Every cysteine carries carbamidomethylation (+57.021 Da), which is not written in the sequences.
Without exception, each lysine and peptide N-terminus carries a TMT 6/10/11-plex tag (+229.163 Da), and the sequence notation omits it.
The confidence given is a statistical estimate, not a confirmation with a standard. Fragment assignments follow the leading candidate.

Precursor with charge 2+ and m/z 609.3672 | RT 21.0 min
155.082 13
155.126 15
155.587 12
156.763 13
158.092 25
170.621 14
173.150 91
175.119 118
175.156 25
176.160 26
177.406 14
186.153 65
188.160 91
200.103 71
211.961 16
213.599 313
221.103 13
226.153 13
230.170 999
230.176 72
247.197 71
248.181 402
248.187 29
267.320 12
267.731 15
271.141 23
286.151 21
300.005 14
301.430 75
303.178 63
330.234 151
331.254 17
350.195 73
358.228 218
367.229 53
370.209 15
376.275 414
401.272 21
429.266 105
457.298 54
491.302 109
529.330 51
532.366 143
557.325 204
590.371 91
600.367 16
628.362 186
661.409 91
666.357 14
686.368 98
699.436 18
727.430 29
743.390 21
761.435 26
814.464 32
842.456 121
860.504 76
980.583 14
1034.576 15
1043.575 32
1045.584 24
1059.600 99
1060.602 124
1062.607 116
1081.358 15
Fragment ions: 376.275 = y1 | 491.302 = y2 | 590.371 = y3 | 661.409 = y4 | 860.504 = y6 | 358.228 = b1 | 429.266 = b2 | 557.325 = b3 | 628.362 = b4 | 727.430 = b5 | 842.456 = b6 | 330.234 = a1 | 401.272 = a2 | 529.330 = a3 | 699.436 = a5 | 814.464 = a6 | 600.367 = parent-H2O++ | 271.141 = internal AQA | 370.209 = internal AQAV | 230.170 = tag ion
Peptide matches:
1. QAQAVDK | firm
Chemical formula: C47[13C]8H94N12[15N]2O16; Calculated monoisotopic mass: 1216.7181 Da; Precursor mass error: +1.4 ppm; Bond coverage: 6 of 6; Species: Mus musculus; Residues the ladder does not order: none

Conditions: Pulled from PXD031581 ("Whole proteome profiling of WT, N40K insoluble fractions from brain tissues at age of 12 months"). The sample is from Mus musculus. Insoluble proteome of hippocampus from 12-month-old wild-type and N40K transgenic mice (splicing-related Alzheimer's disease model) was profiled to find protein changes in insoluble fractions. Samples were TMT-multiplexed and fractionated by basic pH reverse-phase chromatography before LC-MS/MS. Experimental condition: run type: fraction series; material: hippocampus; time: 12 months of age; extract: RIPA-insoluble fraction (8 M urea, 2% SDS); tmt mix: wild type and N40K transgenic; fraction: 35. enzyme=trypsin. How were the spectra acquired? On Q Exactive HF, using HCD.